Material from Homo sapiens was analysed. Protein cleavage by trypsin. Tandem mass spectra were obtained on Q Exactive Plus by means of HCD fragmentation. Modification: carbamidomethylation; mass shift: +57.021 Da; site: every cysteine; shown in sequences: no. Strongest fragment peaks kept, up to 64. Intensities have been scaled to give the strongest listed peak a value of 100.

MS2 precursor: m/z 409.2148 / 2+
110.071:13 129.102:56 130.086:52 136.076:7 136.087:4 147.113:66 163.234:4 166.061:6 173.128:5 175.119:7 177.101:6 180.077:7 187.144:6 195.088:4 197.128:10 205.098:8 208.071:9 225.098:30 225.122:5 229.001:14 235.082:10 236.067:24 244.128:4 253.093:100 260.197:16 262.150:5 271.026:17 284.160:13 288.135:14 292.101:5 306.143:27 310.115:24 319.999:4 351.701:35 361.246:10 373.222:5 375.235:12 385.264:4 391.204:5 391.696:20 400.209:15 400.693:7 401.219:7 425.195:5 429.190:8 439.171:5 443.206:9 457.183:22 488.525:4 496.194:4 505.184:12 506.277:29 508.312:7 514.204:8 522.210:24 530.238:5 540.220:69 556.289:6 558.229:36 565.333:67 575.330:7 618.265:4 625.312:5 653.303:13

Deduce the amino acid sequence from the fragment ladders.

Taking the precursor at m/z 409.2148 with its charge of 2+, we get a neutral mass of 816.415 Da.

Reading from the C-terminal end, the y series starts at water plus a proton (19.018):
y1 147.113: +128.095 = K
y2 260.197: +113.084 = L/I
y3 361.246: +101.049 = T
y4 508.312: +147.066 = F
y5 565.333: +57.021 = G
Delta (MH+ - last y): 252.09 = a gap that may be D + H (this step gives no order)

b ladder (N-terminus first), start = proton (1.007):
b2 253.093: +252.086 = a gap that may be D + H (this step gives no order)
b3 310.115: +57.022 = G
b4 457.183: +147.068 = F
b5 558.229: +101.046 = T
Mass difference, last b ion to MH+ minus H2O: 241.18 = a gap that may be K + L/I (this step gives no order)

From these steps alone: [252.086 Da]GFTLK. L stands for leucine or isoleucine, which have the same mass.

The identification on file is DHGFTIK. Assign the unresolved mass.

DH weighs 252.086, for the gap of 252.086.
Peptide mass: 816.413 Da (calculated).

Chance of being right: 99%
Assigned peaks:
* 147.11 = y1
* 260.20 = y2
* 361.25 = y3
* 508.31 = y4
* 565.33 = y5
* 351.70 = y6++
* 253.09 = b2
* 310.12 = b3
* 457.18 = b4
* 558.23 = b5
* 129.10 = y1-H2O
* 130.09 = y1-NH3
* 235.08 = b2-H2O
* 292.10 = b3-H2O
* 439.17 = b4-H2O
* 540.22 = b5-H2O
* 653.30 = b6-H2O
* 225.10 = a2
* 429.19 = a4
* 530.24 = a5
* 400.21 = precursor-H2O++
* 177.10 = internal GF-CO
* 195.09 = internal HG
* 205.10 = internal GF
* 288.14 = internal GFT-H2O
* 306.14 = internal GFT
* 443.21 = internal HGFT
* 110.07 = imm H